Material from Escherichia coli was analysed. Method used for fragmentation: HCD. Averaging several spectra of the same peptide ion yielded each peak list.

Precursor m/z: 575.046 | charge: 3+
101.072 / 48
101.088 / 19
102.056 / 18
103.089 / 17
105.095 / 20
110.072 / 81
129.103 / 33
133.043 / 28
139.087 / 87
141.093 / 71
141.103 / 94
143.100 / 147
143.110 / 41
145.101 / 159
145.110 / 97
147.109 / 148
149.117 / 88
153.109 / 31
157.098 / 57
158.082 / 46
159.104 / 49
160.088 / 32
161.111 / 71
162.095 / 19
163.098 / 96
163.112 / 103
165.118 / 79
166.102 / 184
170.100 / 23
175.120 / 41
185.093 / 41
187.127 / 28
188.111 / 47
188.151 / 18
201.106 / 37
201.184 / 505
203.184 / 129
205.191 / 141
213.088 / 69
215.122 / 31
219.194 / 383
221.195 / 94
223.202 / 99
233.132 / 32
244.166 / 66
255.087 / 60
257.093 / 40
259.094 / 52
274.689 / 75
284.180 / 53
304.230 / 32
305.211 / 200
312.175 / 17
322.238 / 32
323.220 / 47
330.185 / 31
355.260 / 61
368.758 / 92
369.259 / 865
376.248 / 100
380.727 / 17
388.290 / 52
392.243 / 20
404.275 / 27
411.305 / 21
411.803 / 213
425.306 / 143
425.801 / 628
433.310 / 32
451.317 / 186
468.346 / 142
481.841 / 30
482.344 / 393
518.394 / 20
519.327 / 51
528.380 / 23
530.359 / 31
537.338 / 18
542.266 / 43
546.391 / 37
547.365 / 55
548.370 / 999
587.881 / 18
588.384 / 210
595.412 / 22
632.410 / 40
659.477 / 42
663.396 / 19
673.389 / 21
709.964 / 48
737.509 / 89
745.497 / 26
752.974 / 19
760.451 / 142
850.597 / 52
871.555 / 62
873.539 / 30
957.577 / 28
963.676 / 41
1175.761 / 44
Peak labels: 274.69 is y2(2+), 305.21 is intact tag, 369.26 is b1(2+), 380.73 is y4(2+), 425.80 is b2(2+), 433.31 is y1-H2O, 451.32 is y1, 482.34 is b3(2+), 530.36 is y2-H2O, 548.37 is y2, 588.38 is b5(2+), 663.40 is y3, 737.51 is b1, 760.45 is y4, 850.60 is b2, 873.54 is y5, 963.68 is b3, 1175.76 is b5
Top candidate: [+304.2054]-K[+304.2054]ILPDPK[+304.2054] [99%]
Chemical formula: C59[13C]21H139N18[15N]3O19
Protein match: Small ribosomal subunit protein uS7 (rpsG, P02359)
Species: Escherichia coli